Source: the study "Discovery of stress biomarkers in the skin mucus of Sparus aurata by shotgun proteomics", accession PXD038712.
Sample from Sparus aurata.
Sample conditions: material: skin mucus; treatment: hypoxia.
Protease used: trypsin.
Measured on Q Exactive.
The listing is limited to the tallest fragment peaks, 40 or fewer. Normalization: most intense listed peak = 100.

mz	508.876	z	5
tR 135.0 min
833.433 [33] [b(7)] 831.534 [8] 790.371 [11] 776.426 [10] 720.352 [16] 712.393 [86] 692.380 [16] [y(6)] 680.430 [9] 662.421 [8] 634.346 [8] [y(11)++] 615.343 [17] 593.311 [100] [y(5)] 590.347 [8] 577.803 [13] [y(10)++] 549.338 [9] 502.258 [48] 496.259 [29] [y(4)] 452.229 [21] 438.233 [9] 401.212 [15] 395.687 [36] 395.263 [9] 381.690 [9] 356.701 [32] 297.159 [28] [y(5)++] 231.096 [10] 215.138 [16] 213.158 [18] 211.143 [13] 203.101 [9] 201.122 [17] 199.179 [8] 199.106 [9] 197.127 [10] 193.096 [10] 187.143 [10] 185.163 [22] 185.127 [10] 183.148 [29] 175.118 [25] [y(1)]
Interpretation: IKLEGYELPTELPDHLVPPSHR - 90%
Mods: none | Backbone bonds with an ion: 7 of 21 | Source protein: EH-domain containing 4 (ehd4, A0A671V8X3) | Position in protein: 511-532 | Taxon: Sparus aurata | Measured neutral mass: 2539.344 Da | Order not fixed by the main ion series: I1-E7, L8-E11, P13-L16, P19-H21